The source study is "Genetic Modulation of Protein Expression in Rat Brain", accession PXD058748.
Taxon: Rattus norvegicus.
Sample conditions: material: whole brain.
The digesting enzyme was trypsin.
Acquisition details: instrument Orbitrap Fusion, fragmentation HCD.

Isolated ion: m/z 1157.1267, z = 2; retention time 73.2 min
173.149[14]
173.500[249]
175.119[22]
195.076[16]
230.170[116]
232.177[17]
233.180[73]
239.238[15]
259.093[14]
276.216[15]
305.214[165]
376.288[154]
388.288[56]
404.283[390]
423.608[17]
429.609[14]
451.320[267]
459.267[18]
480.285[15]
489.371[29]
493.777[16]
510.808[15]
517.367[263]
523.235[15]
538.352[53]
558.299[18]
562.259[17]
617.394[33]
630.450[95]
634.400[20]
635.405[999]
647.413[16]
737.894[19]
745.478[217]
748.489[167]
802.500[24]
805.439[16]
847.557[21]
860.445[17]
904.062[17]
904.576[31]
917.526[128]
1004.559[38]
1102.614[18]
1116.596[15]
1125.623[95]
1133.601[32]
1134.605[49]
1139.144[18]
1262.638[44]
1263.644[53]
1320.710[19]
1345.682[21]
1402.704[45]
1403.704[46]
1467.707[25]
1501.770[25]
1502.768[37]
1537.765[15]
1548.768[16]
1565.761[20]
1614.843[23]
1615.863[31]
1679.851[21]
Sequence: [TMTpro]-VILDGDSEEM[Oxidation]GVIPSK[TMTpro] [high, 99%]
Calculated mass: 2312.2431 Da
Error: -1.8 ppm
Share of listed intensity explained: 75%
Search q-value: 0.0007
Precursor neutral mass: 2312.239 Da
Residues the ladder does not order: none
Peak labels: 451.320 -> y1, 538.352 -> y2, 635.405 -> y3, 748.489 -> y4, 847.557 -> y5, 904.576 -> y6, 404.283 -> b1, 517.367 -> b2, 630.450 -> b3, 745.478 -> b4, 802.500 -> b5, 917.526 -> b6, 1004.559 -> b7, 1133.601 -> b8, 1262.638 -> b9, 1565.761 -> b12, 617.394 -> y3-H2O, 1345.682 -> b10-CH4SO, 1402.704 -> b11-CH4SO, 1501.770 -> b12-CH4SO, 1614.843 -> b13-CH4SO, 376.288 -> a1, 489.371 -> a2, 1537.765 -> a12, 259.093 -> internal EE, 305.214 -> intact tag, 1263.644 -> b9 13C, 1403.704 -> b11-CH4SO 13C, 1502.768 -> b12-CH4SO 13C